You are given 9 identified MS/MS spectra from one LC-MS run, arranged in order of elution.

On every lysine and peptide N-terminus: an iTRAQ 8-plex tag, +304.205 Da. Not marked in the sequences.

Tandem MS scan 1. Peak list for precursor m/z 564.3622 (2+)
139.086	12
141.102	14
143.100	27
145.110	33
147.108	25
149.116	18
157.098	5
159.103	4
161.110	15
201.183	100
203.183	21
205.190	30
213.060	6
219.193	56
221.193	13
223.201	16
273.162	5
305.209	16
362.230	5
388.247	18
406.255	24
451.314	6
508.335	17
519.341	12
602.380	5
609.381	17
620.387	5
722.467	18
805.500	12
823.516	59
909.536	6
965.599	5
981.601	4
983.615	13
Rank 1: TLLALHR
Estimated probability: 0.90
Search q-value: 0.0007
Identified fragments:
406.255	b1+
519.341	b2+
609.381	y5+
722.467	y6+

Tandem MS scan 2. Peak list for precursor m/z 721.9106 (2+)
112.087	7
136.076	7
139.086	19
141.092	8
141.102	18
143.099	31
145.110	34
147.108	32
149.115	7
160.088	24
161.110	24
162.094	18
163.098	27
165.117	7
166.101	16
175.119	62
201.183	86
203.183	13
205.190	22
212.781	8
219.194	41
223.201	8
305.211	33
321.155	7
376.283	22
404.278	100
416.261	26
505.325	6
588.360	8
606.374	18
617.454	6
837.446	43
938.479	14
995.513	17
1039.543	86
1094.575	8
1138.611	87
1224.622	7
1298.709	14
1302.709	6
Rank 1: VTTPTTTVYR
Estimated probability: 0.90
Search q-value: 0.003
Identified fragments:
112.087	Imm-R-NH3
136.076	Imm-Y
175.119	y1+
305.211	tag ion
321.155	y2-NH3+
376.283	a1+
404.278	b1+
505.325	b2+
588.360	b3-H2O+
606.374	b3+
837.446	y7+
938.479	y8+
1039.543	y9+

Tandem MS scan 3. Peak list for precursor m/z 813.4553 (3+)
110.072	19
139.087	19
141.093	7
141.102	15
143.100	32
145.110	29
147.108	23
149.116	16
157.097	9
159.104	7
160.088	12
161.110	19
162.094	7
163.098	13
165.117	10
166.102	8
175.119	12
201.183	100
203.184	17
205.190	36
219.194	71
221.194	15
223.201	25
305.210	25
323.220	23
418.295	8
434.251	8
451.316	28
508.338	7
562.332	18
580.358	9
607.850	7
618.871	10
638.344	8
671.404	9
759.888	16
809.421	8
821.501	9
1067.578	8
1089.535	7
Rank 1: EKEQILSSEDYGK
Estimated probability: 0.90
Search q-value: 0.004
Identified fragments:
305.210	tag ion
434.251	b1+
451.316	y1+
508.338	y2+
562.332	b4++
618.871	b5++
671.404	y3+
1089.535	y7+

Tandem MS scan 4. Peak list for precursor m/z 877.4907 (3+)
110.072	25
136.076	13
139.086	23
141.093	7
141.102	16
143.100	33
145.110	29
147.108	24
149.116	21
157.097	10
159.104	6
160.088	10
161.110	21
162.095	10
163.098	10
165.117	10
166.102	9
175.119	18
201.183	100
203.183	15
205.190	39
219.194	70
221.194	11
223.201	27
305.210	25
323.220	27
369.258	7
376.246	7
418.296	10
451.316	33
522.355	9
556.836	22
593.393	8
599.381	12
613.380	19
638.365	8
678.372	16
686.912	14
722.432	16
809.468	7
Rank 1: KFNNLFAAGSYSEAAK
Estimated probability: 0.99
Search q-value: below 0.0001
Identified fragments:
136.076	Imm-Y
305.210	tag ion
369.258	b1++
451.316	y1+
522.355	y2+
556.836	b4++
593.393	y3+
613.380	b5++
686.912	b6++
722.432	y4+
809.468	y5+

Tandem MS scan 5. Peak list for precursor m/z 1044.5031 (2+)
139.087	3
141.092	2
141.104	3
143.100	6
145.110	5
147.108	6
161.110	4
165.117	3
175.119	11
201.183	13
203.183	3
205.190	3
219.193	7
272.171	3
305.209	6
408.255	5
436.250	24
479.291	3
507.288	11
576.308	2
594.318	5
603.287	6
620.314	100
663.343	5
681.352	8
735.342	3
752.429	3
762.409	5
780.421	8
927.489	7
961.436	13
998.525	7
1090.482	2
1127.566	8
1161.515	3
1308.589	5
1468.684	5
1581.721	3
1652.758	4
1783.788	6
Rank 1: MASSVFAEPEDPYANR
Estimated probability: 0.99
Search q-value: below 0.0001
Identified fragments:
175.119	y1+
408.255	a1+
436.250	b1+
479.291	a2+
507.288	b2+
576.308	b3-H2O+
594.318	b3+
603.287	y5-NH3+
620.314	y5+
663.343	b4-H2O+
681.352	b4+
735.342	y6+
752.429	a5+
762.409	b5-H2O+
780.421	b5+
927.489	b6+
961.436	y8+
998.525	b7+
1090.482	y9+
1127.566	b8+
1161.515	y10+
1308.589	y11+
1468.684	b11+
1581.721	y14+
1652.758	y15+

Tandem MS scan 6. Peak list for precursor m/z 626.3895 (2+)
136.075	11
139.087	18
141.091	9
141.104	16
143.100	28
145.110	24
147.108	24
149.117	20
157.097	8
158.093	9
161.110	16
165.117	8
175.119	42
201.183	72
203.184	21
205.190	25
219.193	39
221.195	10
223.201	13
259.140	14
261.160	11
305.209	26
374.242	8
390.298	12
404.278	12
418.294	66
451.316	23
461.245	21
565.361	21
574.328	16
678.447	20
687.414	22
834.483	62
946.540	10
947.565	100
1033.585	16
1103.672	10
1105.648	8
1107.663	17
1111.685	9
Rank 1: LFLIGQTR
Estimated probability: 0.99
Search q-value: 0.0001
Identified fragments:
158.093	y1-NH3+
175.119	y1+
259.140	y2-NH3+
305.209	tag ion
374.242	int(FLI)
390.298	a1+
418.294	b1+
461.245	y4+
565.361	b2+
574.328	y5+
678.447	b3+
687.414	y6+
834.483	y7+

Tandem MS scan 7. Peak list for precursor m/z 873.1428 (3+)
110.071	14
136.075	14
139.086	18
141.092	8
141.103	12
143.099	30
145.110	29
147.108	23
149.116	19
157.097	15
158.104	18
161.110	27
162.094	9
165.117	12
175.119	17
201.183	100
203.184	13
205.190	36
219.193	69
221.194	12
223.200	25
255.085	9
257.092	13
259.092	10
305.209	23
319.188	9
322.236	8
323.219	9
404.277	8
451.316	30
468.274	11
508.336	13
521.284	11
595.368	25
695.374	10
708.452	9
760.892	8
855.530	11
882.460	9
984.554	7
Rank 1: TDKDTGYMLEFLSGK
Estimated probability: 0.99
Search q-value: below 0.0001
Identified fragments:
136.075	Imm-Y
305.209	tag ion
451.316	y1+
508.336	y2+
521.284	b2+
595.368	y3+
695.374	b7++
708.452	y4+
760.892	b8++
984.554	y6+

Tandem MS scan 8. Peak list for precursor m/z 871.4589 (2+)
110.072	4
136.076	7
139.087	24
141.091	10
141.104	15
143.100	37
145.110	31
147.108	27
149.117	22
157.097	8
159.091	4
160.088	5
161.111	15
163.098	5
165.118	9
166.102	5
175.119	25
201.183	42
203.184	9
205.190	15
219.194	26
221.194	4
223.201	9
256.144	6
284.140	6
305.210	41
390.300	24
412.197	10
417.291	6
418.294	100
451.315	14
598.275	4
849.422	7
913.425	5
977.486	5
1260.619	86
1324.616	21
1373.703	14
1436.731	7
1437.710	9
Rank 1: IPWQWYLM[+15.9949]ER
Estimated probability: 0.90
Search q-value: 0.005
Identified fragments:
136.076	Imm-Y
159.091	Imm-W
175.119	y1+
305.210	tag ion
390.300	a1+
412.197	int(PWQ)
418.294	b1+
598.275	int(PWQW)
849.422	y6-CH4SO+
913.425	y6+
977.486	y7-CH4SO+
1260.619	y9-CH4SO+
1324.616	y9+

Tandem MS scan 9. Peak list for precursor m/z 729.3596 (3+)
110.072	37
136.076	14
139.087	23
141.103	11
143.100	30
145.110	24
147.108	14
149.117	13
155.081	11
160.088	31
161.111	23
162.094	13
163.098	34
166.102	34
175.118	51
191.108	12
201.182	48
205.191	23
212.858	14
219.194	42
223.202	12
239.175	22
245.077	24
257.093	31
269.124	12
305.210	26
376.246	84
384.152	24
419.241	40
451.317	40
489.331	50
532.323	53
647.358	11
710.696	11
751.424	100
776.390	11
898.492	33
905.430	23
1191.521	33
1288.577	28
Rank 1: ALFDFPGNDEEDLPFR
Estimated probability: 0.99
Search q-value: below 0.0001
Identified fragments:
155.081	int(PG)
175.118	y1+
245.077	int(DE)
269.124	int(PGN)
305.210	tag ion
376.246	b1+
384.152	int(PGND)
419.241	y3+
489.331	b2+
532.323	y4+
751.424	b4+
776.390	y6+
898.492	b5+
905.430	y7+
1191.521	y10+
1288.577	y11+

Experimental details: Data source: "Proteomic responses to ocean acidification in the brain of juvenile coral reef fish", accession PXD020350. The sample material stems from Acanthochromis polyacanthus. Conditions of this sample: material: whole brain; time: juvenile, 5 weeks old; extract: protein, tryptic peptides, SCX fractionated; mixed channels: control and elevated CO2 (short-term, long-term, inter-generational) for sensitive and tolerant parental phenotypes. Proteolytic enzyme: trypsin. The spectra were recorded on Q Exactive HF.